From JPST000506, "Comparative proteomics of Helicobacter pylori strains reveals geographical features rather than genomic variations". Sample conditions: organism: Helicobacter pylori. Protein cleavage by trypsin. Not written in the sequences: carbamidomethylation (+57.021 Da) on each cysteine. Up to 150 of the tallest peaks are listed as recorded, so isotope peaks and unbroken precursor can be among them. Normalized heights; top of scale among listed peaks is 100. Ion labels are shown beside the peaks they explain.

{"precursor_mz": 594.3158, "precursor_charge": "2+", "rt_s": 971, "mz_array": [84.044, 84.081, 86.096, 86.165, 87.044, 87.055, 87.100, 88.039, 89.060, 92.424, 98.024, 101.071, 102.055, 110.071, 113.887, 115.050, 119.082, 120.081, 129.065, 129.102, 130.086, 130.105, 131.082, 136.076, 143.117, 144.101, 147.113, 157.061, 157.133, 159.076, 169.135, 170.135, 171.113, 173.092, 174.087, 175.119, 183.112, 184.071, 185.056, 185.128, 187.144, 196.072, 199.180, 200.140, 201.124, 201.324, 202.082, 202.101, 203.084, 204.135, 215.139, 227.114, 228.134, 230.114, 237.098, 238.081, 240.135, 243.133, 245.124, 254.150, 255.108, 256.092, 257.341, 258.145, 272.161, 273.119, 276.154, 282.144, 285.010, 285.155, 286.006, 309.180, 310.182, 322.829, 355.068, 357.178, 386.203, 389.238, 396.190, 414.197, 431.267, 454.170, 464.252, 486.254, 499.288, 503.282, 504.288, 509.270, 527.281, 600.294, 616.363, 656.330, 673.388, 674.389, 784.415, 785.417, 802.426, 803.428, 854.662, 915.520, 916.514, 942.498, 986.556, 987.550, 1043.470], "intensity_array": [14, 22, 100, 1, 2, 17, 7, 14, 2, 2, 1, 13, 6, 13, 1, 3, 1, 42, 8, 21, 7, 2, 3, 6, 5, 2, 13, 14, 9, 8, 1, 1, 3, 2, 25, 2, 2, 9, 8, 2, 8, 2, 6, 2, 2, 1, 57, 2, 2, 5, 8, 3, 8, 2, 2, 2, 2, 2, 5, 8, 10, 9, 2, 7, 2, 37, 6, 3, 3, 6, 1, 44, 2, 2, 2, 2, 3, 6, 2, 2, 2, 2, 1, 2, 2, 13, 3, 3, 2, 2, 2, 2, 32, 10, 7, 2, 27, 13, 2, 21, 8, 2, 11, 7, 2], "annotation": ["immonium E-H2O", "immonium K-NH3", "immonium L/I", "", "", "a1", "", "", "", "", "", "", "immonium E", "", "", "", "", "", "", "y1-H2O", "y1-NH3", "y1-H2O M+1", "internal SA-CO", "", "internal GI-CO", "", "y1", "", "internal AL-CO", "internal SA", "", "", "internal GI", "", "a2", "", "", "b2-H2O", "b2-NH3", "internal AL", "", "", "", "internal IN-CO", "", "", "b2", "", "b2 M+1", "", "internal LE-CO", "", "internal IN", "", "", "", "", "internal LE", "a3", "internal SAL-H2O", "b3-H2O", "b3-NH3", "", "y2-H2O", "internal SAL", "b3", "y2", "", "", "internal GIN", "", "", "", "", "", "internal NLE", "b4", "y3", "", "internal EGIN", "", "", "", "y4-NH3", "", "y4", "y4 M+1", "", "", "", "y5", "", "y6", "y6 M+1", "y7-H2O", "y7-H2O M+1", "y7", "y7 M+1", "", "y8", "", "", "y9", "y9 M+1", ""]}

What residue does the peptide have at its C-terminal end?
Lysine, K.

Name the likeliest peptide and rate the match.
NSALEGINLEK
Chance of being right: 0.99

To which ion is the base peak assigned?
The m/z 86.096 peak is immonium L/I, meaning the immonium ion of leucine or isoleucine.

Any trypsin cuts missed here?
Zero.